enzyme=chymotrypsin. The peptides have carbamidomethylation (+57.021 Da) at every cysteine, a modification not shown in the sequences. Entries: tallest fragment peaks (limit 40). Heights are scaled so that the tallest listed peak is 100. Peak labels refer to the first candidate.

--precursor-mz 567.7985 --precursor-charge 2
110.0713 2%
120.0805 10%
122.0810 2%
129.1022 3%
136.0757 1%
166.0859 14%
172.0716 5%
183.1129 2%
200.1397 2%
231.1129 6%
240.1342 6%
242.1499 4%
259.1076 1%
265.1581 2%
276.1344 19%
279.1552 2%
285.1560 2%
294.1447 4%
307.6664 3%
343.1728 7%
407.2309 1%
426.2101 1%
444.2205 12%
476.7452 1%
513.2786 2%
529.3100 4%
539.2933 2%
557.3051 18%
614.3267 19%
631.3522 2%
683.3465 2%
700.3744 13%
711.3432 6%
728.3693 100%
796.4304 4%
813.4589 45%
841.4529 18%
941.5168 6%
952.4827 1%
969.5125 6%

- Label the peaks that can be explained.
  y1 +F 166.0859; y2 +Q 294.1447; y3 +I 407.2309; b3 +RAD 343.1728; b4 +T 444.2205; b5 +L 557.3051; b5^2+ 279.1552; b6 +G 614.3267; b6^2+ 307.6664; b7 +N 728.3693; b8 +I 841.4529; b9 +Q 969.5125; y2-H2O 276.1344; b4-H2O 426.2101; b5-H2O 539.2933; b7-NH3 711.3432; b9-NH3 952.4827; b9-NH3^2+ 476.7452; a5 529.3100; a7 700.3744; a8 813.4589; a9 941.5168; int. GN 172.0716; int. IQ 242.1499; int. LGN 285.1560; F immonium 120.0805

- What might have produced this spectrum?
  RADTLGNIQF
Confidence: almost certain, 99%
Alternative assignments: none in contention

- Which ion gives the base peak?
  mz=728.3693; ion=b7; description=the first 7 residues (RADTLGN), charge 1+

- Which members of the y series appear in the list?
  y1, y2 and y3.